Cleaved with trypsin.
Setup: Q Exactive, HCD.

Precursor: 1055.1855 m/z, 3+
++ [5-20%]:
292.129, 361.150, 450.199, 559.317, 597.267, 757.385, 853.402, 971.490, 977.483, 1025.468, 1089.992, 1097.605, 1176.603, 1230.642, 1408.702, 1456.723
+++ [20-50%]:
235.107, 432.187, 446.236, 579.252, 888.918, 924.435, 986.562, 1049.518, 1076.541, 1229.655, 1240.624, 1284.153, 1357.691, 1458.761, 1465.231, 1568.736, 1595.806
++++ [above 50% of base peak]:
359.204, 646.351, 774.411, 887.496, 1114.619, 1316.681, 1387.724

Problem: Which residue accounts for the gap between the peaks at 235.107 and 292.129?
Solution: The distance between the peaks is 57.022, which fits the residue mass of glycine (G), 57.021.

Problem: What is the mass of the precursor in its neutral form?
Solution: M = (m/z − 1.00728) × 3 = 3162.535 Da.

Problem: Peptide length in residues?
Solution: Number of residues: 30.

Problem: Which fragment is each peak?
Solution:
- b2, 235.107
- b3, 292.129
- y3, 359.204
- b5-H2O, 432.187
- y4, 446.236
- b5, 450.199
- y5, 559.317
- b6-H2O, 579.252
- b6, 597.267
- y6, 646.351
- y7-NH3, 757.385
- y7, 774.411
- b16²⁺, 853.402
- y8, 887.496
- b17²⁺, 888.918
- b18²⁺, 924.435
- y9, 986.562
- b20²⁺, 1025.468
- precursor-NH3³⁺, 1049.518
- y20²⁺, 1076.541
- y10-NH3, 1097.605
- y10, 1114.619
- y22²⁺, 1176.603
- y11, 1229.655
- y23²⁺, 1240.624
- y24²⁺, 1284.153
- y12, 1316.681
- y25²⁺, 1357.691
- y13, 1387.724
- y28-NH3²⁺, 1456.723
- y14, 1458.761
- y28²⁺, 1465.231
- b15, 1568.736
- y15, 1595.806

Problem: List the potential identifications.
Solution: AYGGTFSQSIGERVDHAASDQVLQSLSPSR - 99%